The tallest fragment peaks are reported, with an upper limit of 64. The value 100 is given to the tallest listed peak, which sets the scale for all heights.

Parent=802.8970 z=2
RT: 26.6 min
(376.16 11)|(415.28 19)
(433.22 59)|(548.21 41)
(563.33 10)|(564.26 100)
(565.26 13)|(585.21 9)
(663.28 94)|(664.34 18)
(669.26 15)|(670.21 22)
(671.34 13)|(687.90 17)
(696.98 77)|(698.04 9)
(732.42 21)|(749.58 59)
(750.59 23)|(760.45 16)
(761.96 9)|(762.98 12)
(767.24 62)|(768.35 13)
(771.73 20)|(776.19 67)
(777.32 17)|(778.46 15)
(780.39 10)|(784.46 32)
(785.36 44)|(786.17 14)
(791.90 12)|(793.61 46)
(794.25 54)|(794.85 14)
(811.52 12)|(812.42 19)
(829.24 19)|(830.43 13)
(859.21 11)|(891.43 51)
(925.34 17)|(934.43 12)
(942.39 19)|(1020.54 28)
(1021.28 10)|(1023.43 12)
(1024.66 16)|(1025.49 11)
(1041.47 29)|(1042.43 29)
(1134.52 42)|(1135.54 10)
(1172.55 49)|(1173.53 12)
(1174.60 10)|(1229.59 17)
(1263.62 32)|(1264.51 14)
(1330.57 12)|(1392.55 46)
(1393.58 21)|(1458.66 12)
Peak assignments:
m/z 564.26: y5
m/z 663.28: y6
m/z 696.98: y12 2+
m/z 433.22: y4
m/z 794.25: precursor-H2O 2+
m/z 891.43: y8
m/z 1172.55: b10
m/z 1392.55: y12
m/z 1134.52: y10
m/z 1263.62: y11
m/z 1041.47: b9
m/z 1020.54: y9
m/z 1393.58: y12 13C
m/z 942.39: b8
m/z 829.24: b7
m/z 664.34: y6 13C
m/z 925.34: b8-NH3
m/z 1229.59: b11
m/z 1264.51: y11 13C
m/z 565.26: y5 13C
m/z 1458.66: b13
m/z 1173.53: b10 13C
m/z 1330.57: b12
m/z 1023.43: b9-H2O
m/z 376.16: y3
m/z 1135.54: y10 13C
m/z 585.21: b5
First choice: LVEENEDIVMGTQK (confidence 0.99)
Modifications: none
Chemical formula: C67H113N17O26S
Calculated mass: 1603.7763 Da
Share of listed intensity explained: 52%
From protein: DNA gyrase subunit A (gyrA, A0AAC9QRL4)
Position in protein: 662-675
Precursor neutral mass: 1603.779 Da

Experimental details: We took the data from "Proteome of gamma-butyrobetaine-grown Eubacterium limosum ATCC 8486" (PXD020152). The sample comes from Eubacterium limosum. Experimental condition: strain: ATCC 8486; genome: CP019962.1; material: cells; treatment: gamma-butyrobetaine as growth substrate; dose: 50 mM; medium: defined anaerobic low salt medium. The sample was digested using trypsin. The measurements were made on Orbitrap Fusion. Expect fragment mass errors of up to 0.5 m/z.